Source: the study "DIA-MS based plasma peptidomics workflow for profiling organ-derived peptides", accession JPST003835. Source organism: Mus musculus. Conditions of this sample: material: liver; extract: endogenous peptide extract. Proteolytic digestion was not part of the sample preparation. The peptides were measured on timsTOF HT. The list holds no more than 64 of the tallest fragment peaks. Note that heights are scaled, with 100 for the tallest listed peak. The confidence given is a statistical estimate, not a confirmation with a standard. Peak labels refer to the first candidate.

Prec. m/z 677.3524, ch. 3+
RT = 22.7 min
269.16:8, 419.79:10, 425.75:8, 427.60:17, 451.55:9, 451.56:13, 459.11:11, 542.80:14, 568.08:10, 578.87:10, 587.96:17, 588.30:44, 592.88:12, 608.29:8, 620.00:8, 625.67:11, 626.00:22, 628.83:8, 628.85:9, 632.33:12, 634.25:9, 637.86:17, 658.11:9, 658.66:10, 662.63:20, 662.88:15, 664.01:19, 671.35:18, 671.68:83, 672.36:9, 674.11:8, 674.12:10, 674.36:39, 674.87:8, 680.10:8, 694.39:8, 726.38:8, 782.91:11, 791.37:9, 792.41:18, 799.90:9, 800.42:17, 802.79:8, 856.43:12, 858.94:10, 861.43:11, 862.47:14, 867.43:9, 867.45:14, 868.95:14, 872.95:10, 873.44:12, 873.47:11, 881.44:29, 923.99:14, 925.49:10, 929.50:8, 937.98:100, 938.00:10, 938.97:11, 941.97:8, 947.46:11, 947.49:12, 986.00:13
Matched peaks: 269.16 (y2) | 947.46 (y8) | 726.38 (b13++) | 799.90 (b14++) | 881.44 (b15++) | 937.98 (b16++) | 671.35 (prec-H2O+++) | 671.68 (prec-NH3+++)
Interpretation: RRPPGREAYPGDVFYLH (0.90)
Elemental formula: C93H136N28O24; Mass error: +3.5 ppm; Matched intensity: 27%; Bonds covered: 5 of 16; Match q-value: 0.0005; From protein: ATP synthase F(1) complex subunit alpha, mitochondrial (Atp5f1a, Q03265); Location: 329-345; Organism: Mus musculus; Measured neutral mass: 2029.035 Da; Stretches of unproven order: R1-Y9, P10-V13